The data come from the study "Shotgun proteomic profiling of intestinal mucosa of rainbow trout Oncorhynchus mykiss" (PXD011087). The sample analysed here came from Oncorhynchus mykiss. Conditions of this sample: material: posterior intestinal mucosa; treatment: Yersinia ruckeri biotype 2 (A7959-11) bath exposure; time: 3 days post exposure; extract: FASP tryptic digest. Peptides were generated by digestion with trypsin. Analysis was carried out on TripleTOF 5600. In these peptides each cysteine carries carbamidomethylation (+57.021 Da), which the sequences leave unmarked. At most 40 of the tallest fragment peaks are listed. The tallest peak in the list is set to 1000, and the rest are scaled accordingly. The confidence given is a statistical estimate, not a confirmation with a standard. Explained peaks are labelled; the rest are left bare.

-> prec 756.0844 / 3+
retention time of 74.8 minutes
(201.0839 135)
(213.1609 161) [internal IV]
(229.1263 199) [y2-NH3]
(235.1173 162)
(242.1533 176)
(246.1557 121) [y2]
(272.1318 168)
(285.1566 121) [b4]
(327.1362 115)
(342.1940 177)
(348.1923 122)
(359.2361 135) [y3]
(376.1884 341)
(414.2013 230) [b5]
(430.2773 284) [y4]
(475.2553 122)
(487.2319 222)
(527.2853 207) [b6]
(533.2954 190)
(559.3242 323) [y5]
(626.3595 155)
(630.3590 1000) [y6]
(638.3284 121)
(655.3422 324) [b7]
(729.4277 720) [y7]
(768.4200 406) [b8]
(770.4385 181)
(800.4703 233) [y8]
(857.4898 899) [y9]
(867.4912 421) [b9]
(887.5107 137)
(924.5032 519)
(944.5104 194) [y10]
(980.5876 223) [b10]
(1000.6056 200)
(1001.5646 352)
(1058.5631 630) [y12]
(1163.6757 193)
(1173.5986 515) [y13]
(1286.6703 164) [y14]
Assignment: AAAAEIQIVLLDGGSGAVAEALAR
Reliability: very high
PTMs: none | Chemical formula: C98H168N28O33 | Calculated monoisotopic mass: 2265.2329 Da | Backbone bonds with an ion: 18 of 23 | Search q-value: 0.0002